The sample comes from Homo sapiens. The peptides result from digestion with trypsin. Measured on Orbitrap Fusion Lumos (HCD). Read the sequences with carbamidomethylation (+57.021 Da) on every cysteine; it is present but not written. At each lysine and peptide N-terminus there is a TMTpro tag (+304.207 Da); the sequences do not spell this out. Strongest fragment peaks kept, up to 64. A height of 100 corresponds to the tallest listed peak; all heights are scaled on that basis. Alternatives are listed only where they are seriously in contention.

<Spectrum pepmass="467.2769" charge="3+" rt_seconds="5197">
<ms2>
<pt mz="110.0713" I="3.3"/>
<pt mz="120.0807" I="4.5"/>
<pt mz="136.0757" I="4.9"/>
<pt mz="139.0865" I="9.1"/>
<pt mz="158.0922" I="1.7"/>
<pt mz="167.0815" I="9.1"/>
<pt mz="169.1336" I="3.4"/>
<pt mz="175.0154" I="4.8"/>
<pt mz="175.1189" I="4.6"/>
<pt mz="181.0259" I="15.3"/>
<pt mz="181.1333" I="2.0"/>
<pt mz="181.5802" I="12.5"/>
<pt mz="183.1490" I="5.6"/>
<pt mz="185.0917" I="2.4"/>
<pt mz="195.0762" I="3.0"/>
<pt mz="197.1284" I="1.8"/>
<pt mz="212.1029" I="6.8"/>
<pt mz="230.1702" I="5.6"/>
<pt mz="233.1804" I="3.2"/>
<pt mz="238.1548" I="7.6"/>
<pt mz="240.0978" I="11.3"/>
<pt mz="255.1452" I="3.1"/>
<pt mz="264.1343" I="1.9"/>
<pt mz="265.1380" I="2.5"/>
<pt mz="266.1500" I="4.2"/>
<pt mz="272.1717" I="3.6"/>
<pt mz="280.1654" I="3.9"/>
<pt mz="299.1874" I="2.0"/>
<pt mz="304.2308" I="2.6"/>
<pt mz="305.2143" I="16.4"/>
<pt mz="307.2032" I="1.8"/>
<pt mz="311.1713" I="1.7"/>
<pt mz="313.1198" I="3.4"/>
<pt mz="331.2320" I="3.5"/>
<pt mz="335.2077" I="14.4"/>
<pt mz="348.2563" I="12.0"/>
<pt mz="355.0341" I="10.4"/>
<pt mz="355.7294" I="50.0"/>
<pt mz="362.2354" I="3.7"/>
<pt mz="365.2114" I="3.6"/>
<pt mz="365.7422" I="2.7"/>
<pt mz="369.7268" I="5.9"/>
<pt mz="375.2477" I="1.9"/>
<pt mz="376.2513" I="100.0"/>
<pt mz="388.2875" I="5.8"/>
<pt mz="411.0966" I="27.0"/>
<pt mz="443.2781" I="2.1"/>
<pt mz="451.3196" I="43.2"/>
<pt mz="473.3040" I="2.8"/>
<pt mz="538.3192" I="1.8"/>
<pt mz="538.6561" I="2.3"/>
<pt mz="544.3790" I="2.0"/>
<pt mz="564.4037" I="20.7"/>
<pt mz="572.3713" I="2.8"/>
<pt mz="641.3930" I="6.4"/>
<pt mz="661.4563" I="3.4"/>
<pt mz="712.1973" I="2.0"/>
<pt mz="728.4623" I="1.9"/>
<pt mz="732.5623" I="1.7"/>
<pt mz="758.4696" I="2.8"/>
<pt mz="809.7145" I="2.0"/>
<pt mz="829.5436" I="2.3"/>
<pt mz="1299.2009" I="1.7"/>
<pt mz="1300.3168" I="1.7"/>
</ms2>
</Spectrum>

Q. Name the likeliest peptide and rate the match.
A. {"APVS[Phospho]PLK": "99%"}

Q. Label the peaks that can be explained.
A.
ion	m/z
b1	376.2513
y1	451.3196
y2	564.4037
tag ion	305.2143
a1	348.2563
b4-H3PO4	641.3930
y3²⁺	331.2320
y3	661.4563
b3	572.3713
b2	473.3040
y4-H3PO4²⁺	365.7422
y5-H3PO4	829.5436
a3	544.3790

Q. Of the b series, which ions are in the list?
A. b1, b2 and b3.

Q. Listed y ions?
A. y1, y2 and y3.

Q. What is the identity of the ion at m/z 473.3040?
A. The peak at m/z 473.3040 is b2: the first 2 residues (AP), charge 1+.

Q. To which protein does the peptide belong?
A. Ribosomal protein S6 kinase beta-2 (RPS6KB2, Q9UBS0), residues 420 to 426.